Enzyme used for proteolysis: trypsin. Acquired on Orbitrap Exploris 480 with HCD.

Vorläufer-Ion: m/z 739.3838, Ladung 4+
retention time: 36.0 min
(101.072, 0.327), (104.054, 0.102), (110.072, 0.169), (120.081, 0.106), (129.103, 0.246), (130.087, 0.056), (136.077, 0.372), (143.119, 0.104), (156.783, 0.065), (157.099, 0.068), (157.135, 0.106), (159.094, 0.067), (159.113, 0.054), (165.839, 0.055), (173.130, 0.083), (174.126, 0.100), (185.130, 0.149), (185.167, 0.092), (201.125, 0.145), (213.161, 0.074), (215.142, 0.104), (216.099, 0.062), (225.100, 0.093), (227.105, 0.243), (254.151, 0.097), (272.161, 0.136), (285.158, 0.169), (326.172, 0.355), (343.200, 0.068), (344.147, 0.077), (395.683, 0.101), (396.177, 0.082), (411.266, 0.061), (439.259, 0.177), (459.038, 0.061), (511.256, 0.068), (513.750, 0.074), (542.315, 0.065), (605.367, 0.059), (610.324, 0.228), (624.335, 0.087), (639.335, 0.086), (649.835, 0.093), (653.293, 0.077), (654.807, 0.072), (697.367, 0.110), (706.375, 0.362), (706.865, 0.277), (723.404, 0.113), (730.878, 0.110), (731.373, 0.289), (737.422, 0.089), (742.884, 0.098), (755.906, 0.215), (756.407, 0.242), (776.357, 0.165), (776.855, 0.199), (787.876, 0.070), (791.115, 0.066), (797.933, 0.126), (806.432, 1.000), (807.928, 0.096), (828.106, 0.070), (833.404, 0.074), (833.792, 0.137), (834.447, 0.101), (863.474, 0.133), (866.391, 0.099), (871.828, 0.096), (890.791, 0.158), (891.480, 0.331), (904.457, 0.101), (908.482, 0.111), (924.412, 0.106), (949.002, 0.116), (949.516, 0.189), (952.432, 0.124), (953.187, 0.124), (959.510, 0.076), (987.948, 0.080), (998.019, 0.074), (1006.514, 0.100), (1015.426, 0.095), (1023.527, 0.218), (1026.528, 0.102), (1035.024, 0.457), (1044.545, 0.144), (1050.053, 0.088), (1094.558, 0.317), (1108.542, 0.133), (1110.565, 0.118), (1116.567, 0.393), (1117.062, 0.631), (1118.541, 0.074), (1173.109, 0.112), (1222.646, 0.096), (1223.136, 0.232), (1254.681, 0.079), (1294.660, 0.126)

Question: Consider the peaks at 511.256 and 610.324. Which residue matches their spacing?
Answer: That is a gap of 99.068, so it matches valine (V) (residue mass 99.068).

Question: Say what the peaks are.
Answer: 649.835 y10(2+); 706.375 y11(2+); 755.906 y12(2+); 806.432 y13(2+); 891.480 y15(2+); 949.002 y16(2+); 1006.514 y17(2+); 1035.024 y18(2+); 1116.567 y19(2+); 1173.109 y20(2+); 1222.646 y21(2+); 890.791 y23(3+); 157.099 b2; 285.158 b3; 511.256 b5; 610.324 b6; 723.404 b7; 1094.558 b20(2+); 130.087 y1-NH3; 697.367 y11-H2O(2+); 797.933 y13-NH3(2+); 998.019 y17-NH3(2+); 1026.528 y18-NH3(2+); 129.103 a2; 254.151 internal GIT-H2O; 272.161 internal GIT; 326.172 internal PEV; 439.259 internal PEVI; 101.072 imm. Q; 120.081 imm. F; 136.077 imm. Y; 756.407 y12(2+)+i; 1117.062 y19(2+)+i

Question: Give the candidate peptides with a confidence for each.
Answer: VGQPEVIYGDDGITVIFRVEEGDRYK - 99%

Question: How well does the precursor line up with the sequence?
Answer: +8.1 ppm, based on a calculated m/z of 739.3778.